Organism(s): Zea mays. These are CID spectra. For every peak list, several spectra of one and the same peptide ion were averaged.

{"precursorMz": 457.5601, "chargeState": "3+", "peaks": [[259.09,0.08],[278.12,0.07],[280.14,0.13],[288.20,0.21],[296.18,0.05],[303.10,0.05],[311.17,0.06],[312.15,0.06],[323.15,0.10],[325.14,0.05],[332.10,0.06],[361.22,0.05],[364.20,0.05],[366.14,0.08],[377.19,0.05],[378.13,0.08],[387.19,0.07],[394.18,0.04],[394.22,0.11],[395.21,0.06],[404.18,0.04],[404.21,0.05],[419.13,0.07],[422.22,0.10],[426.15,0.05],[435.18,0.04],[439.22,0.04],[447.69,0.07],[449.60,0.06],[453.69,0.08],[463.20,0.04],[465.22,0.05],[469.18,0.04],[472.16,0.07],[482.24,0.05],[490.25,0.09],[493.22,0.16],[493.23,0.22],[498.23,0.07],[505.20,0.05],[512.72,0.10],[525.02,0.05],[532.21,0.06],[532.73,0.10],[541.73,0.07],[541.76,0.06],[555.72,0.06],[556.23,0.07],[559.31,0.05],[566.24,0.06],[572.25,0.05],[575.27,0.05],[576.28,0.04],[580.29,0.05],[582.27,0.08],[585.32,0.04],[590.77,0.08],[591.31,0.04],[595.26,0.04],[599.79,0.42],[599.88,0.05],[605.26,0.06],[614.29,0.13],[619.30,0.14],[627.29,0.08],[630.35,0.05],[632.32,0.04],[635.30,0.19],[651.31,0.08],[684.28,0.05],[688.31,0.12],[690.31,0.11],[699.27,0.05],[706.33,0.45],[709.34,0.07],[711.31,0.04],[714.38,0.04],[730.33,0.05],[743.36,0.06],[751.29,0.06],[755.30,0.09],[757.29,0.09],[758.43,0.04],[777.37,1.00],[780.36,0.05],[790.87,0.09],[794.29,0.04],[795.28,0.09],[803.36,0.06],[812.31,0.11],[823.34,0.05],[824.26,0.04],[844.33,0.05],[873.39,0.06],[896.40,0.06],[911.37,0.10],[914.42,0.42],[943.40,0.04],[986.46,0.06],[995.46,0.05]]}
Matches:
  TAVNAHASESDLR (confidence 0.99)
PTMs: none
Calculated monoisotopic mass: 1369.6586 Da
Intensity explained: 43%
Ions assigned:
mz,ion
777.37,y7
706.33,y6
914.42,y8
599.79,y11^2
493.23,y9^2
288.20,y2
635.30,y12^2
619.30,y5
280.14,internal-AHA
688.31,y6-H2O
422.22,internal-VNAH
490.25,y4
590.77,y11-H2O^2
541.73,y10-NH3^2
896.40,y8-H2O
332.10,internal-ESD
394.18,internal-NAHA
439.22,b5-H2O
576.28,b6-H2O